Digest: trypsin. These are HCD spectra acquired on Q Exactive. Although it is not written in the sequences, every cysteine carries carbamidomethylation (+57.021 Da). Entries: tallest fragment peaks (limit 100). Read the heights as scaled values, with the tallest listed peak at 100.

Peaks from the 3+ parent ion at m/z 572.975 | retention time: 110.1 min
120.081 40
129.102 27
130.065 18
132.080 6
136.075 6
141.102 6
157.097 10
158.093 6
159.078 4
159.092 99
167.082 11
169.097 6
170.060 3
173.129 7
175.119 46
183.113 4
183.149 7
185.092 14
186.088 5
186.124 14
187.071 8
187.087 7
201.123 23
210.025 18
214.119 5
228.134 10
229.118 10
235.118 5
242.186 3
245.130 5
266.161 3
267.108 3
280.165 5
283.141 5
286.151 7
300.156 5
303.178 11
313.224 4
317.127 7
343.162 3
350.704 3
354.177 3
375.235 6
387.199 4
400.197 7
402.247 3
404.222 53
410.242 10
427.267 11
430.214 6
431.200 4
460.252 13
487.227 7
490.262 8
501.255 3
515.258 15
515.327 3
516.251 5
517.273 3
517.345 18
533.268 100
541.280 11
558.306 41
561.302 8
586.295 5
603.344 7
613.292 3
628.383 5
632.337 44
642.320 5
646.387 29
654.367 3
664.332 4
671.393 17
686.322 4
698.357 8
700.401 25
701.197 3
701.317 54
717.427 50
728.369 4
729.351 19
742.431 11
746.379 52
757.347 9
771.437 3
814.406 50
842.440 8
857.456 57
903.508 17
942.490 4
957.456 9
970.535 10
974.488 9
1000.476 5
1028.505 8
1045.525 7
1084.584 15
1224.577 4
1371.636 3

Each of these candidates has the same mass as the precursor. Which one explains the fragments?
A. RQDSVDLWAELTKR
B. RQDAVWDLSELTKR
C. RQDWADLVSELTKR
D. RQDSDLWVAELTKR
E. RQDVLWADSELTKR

Answer: A
A count of matched b and y ions gives 11 for A, 4 for B, 4 for C, 7 for D and 5 for E.

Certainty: confident
Ion assignments:
159.092 → Imm-W
701.317 → b6
717.427 → y6
814.406 → b7
175.119 → y1
646.387 → y5
700.401 → y6-NH3
517.345 → y4
903.508 → y7
400.197 → b3
487.227 → b4
158.093 → y1-NH3
586.295 → b5
1000.476 → b8
628.383 → y5-H2O
350.704 → y6-NH3 2+
Further peaks fit a co-eluting peptide: KLANMLADLNVETQR, charge 3, m/z 572.64; its peaks: b2 242.186, y2 303.178, b3 313.224, b4 427.267, y4 533.268, b5 558.306, y5 632.337, b6 671.393, b7 742.431, y6 746.379, b8 857.456, b9 970.535, y8 974.488, y9 1045.525, b10 1084.584